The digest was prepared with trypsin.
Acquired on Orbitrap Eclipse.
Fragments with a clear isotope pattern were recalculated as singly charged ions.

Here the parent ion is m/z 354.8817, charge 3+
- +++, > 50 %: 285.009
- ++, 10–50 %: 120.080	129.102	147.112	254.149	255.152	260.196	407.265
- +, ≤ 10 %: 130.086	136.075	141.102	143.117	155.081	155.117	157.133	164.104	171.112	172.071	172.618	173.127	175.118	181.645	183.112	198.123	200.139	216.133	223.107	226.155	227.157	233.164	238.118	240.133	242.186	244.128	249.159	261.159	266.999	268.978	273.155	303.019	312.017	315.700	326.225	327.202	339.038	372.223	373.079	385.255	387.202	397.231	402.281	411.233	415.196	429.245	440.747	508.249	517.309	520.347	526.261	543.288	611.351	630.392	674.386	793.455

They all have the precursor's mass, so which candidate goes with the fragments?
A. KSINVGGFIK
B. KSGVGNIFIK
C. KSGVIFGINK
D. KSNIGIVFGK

KSGVGNIFIK, choice B.

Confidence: firm, 99%
Fragment matches: 147.112 -> y_1, 260.196 -> y_2, 407.265 -> y_3, 520.347 -> y_4, 216.133 -> b_2, 273.155 -> b_3, 372.223 -> b_4, 429.245 -> b_5, 543.288 -> b_6, 129.102 -> y_1-H2O, 130.086 -> y_1-NH3, 242.186 -> y_2-H2O, 674.386 -> y_6-NH3, 198.123 -> b_2-H2O, 411.233 -> b_5-H2O, 526.261 -> b_6-NH3, 244.128 -> int. SGV, 120.080 -> F immonium